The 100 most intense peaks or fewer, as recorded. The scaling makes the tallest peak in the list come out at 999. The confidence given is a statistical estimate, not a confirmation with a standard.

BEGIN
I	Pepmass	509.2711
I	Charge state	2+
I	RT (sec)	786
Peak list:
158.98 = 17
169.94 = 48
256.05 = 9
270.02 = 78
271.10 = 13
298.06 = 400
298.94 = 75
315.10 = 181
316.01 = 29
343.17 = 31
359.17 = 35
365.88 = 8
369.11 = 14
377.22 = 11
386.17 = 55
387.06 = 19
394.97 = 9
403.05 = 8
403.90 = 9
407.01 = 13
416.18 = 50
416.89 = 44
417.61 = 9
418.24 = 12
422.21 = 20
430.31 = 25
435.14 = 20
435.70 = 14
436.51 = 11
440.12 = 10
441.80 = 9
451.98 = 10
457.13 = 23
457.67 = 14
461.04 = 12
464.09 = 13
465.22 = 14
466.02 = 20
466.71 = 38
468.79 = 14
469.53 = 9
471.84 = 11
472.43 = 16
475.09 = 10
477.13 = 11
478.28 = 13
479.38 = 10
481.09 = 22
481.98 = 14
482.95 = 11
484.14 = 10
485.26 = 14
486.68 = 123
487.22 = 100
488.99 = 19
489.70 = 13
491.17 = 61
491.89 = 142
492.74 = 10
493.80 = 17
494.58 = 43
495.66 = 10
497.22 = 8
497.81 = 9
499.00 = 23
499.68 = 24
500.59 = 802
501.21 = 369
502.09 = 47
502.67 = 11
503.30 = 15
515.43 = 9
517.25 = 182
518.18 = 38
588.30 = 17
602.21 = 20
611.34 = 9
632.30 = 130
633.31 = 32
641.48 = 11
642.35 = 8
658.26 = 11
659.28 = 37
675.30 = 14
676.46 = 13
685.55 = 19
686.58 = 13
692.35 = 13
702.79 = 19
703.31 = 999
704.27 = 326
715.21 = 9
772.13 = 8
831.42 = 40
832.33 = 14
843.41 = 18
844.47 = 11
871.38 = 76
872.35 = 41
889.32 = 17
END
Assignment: WKADSSPVK (confidence 0.99)
PTMs: none; Calculated mass: 1016.5291 Da; Mass error: -1.4 ppm; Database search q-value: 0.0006; Order not shown by the fragments: P7-V8
Peaks accounted for: b2-NH3 298.06; b2 315.10; y3 343.17; b3 386.17; b3 13C 387.06; y8 2+ 416.18; y4 430.31; parent-H2O 2+ 500.59; b4 501.21; b4 13C 502.09; y5 517.25; y5 13C 518.18; y6 632.30; y6 13C 633.31; y7 703.31; y7 13C 704.27; y8 831.42; y8 13C 832.33; b8 871.38; b8 13C 872.35

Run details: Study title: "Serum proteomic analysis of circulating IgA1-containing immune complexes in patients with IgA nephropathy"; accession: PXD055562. Species of origin: Homo sapiens. Conditions of this sample: material: blood serum; extract: polymeric IgA1 fraction. The proteins had been digested by trypsin. Instrument = LTQ Orbitrap Velos. Fragment m/z values are accurate only to about 0.5.